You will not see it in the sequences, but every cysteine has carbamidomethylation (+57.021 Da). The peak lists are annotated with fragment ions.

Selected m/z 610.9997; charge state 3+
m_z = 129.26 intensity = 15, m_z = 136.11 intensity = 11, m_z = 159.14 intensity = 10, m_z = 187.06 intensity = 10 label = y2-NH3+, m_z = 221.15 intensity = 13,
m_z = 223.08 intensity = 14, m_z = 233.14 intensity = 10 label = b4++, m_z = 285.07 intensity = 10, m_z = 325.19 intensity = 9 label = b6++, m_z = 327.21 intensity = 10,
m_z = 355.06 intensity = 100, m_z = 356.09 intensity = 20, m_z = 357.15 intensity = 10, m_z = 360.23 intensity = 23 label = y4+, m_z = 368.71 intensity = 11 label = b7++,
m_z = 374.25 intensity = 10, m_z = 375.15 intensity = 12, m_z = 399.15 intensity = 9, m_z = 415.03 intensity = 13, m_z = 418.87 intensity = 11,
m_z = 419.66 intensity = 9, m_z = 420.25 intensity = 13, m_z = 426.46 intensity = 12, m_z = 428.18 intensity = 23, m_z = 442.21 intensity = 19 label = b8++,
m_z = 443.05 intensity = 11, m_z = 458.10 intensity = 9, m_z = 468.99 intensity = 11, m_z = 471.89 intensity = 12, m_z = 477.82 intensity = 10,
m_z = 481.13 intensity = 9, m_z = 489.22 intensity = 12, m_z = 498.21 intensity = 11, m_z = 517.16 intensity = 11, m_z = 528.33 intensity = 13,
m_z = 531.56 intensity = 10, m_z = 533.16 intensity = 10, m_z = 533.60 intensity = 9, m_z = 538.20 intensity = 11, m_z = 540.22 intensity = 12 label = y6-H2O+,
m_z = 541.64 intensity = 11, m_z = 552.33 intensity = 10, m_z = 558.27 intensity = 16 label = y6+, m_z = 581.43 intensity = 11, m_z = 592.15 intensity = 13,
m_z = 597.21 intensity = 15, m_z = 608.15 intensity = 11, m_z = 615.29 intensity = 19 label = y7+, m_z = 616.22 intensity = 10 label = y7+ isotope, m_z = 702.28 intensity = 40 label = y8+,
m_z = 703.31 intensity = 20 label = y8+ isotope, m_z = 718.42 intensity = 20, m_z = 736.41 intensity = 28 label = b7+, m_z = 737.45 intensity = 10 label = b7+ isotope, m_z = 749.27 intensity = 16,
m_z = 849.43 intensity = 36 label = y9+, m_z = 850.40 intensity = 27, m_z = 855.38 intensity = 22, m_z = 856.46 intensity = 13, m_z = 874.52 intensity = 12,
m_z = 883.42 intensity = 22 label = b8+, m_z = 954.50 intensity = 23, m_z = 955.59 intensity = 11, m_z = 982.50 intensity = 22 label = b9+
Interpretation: PNRPIASFVFSGPTGVGK
Conf.: 99%
Next best: nothing close
Modified residues: none
Elemental formula: C84H131N23O23
Precursor mass error: -0.8 ppm
Share of listed intensity explained: 31%
Cleavages seen: 9 of 17
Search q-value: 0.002
Source protein: ATPase AAA-2 (Tery_2437, Q112C2)
Taxon: Trichodesmium erythraeum
Cleavage: one end was not made by the enzyme
Residues the ladder does not order: P1-P4, I5-A6, P13-T14, G15-K18

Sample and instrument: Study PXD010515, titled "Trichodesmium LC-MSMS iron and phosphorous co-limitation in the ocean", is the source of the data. Taxon: Trichodesmium erythraeum IMS101. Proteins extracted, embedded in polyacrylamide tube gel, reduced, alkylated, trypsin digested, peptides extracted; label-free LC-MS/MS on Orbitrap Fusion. The sample: strain: IMS101. The digestion used trypsin. Instrument for these spectra: Orbitrap Fusion. Low-resolution MS/MS; allow 0.5 m/z on fragment masses.